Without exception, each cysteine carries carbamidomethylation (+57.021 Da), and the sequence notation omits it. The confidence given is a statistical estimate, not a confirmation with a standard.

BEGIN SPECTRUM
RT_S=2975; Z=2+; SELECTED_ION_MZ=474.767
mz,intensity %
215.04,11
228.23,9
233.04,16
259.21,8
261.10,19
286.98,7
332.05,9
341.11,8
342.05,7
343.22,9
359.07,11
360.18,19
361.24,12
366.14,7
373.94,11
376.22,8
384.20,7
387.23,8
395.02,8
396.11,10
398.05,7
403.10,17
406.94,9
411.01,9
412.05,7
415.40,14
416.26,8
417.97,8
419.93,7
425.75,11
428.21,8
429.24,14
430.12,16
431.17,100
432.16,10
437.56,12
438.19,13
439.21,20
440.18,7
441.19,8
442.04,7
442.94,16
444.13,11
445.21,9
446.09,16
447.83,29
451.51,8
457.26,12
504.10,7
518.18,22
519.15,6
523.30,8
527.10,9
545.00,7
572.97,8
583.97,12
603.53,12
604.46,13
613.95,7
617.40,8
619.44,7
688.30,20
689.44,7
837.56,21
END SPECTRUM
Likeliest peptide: FIAVSAANR 98%
Modified residues: none | Formula: C42H69N13O12 | Calculated monoisotopic mass: 947.5189 Da | Share of listed intensity explained: 30% | Backbone bonds with an ion: 5 of 8 | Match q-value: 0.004 | Neutral mass: 947.519 Da | Order taken from the database: F1-I2, A7-R9
Peak assignments: 233.04 = a2; 261.10 = b2; 332.05 = b3; 360.18 = y3; 431.17 = y4; 432.16 = y4 iso1; 518.18 = y5; 519.15 = y5 iso1; 617.40 = y6; 688.30 = y7; 689.44 = y7 iso1

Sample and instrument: The biological material was derived from Homo sapiens. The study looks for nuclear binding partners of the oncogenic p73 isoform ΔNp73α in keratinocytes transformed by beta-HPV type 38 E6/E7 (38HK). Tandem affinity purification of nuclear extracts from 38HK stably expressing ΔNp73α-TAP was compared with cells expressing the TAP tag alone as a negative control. Sample conditions: strain: 38HK (HPV38 E6/E7-transformed keratinocytes); material: nuclear protein extract; extract: tandem affinity purification (IgG then calmodulin). The proteins had been digested by trypsin. MS/MS on LTQ Orbitrap Elite, fragmentation by CID. Expect fragment mass errors of up to 0.5 m/z.